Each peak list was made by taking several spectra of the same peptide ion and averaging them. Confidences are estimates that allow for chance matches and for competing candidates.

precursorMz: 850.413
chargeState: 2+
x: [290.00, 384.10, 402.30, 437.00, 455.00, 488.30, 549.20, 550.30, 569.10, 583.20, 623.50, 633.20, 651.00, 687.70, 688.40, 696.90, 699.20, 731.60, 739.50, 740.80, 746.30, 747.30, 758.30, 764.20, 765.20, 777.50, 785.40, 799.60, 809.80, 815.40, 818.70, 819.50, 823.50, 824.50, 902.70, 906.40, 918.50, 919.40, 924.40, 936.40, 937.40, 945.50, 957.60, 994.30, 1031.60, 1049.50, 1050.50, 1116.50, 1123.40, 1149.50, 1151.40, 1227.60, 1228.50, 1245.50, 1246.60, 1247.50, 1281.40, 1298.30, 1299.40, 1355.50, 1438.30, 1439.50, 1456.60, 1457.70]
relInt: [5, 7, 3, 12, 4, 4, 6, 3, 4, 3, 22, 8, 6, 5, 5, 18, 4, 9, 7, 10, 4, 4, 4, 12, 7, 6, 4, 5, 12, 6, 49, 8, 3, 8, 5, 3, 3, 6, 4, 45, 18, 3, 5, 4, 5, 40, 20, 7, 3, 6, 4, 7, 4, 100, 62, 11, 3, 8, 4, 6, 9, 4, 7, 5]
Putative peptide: GYSM[Oxidation]PVLC[Carbamidomethyl]NLFGTPK
Est. probability: 0.99
PTMs: oxidation on M4 and carbamidomethylation on C8 | Chemical formula: C76H118N18O22S2 | Calculated monoisotopic mass: 1698.8110 Da | Intensity explained: 71% | Cleavages seen: 10 of 14 | From protein: 3-octaprenyl-4-hydroxybenzoate carboxy-lyase (ubiD, P0AAB4) | Residues: 57-71
What each peak is: 1245.50: y11+, 1246.60: y11+ 13C, 936.40: y8+, 1049.50: y9+, 623.50: y11++, 1050.50: y9+ 13C, 696.90: y12++, 937.40: y8+ 13C, 764.20: b7+, 437.00: b4-H2O+, 740.80: y13++, 731.60: y13-H2O++, 1298.30: b11+, 633.20: b6-H2O+, 384.10: y4-H2O+, 1456.60: b13+, 765.20: b7+ 13C, 1227.60: y11-H2O+, 651.00: b6+, 1355.50: b12+, 549.20: y5+, 919.40: y8-NH3+, 1457.70: b13+ 13C, 290.00: b3-H2O+, 746.30: b7-H2O+, 1299.40: b11+ 13C, 1151.40: b10+, 455.00: b4+, 924.40: b8+, 758.30: y7-H2O+, 1281.40: b11-NH3+, 906.40: b8-H2O+, 1123.40: a10+, 918.50: y8-H2O+, 402.30: y4+, 550.30: y5+ 13C

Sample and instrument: The sample comes from Escherichia coli. The technique used to fragment the peptides was CID. Fragment masses are of low resolution, good to about 0.5 m/z.